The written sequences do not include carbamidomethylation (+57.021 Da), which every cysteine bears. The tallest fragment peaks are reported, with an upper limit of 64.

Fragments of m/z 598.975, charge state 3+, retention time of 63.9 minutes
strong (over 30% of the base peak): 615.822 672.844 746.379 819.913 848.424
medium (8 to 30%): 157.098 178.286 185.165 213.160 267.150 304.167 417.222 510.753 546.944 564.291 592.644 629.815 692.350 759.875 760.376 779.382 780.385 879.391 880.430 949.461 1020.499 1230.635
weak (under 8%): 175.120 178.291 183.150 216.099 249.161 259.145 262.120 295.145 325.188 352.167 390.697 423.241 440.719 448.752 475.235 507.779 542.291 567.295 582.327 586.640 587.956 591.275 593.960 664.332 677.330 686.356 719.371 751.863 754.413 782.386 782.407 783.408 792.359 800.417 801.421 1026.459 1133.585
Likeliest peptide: VGFFNPIASE[Methyl]KEEGTR
Confidence: probable, 85%
Chemical formula: C80H123N21O26; Theoretical neutral mass: 1793.8948 Da; Bond coverage: 12 of 15; Taxon: Escherichia coli; Observed mass: 1793.903 Da; Stretches of unproven order: S9-E10, E12-G14
What each peak is: 848.424 -> y15++ | 615.822 -> y11++ | 746.379 -> y13++ | 672.844 -> y12++ | 819.913 -> y14++ | 546.944 -> y14+++ | 1020.499 -> y9 | 1230.635 -> y11 | 304.167 -> b3 | 949.461 -> y8 | 157.098 -> b2 | 760.376 -> b14++ | 267.150 -> internal-FF-CO | 510.753 -> y9++ | 262.120 -> internal-FN | 175.120 -> y1 | 591.275 -> y5 | 475.235 -> y8++ | 567.295 -> y10++ | 1133.585 -> y10 | 295.145 -> internal-FF | 664.332 -> y12-NH3++ | 325.188 -> internal-NPI | 751.863 -> b14-NH3++ | 719.371 -> y6 | 352.167 -> internal-GFF

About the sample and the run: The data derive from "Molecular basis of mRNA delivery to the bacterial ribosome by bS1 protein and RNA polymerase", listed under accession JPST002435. Sample from Escherichia coli. Sample conditions: fraction: peptide SEC fraction 10. Proteolysis was carried out with trypsin. Peptides were fragmented with HCD and the spectra were recorded on Orbitrap Fusion Lumos.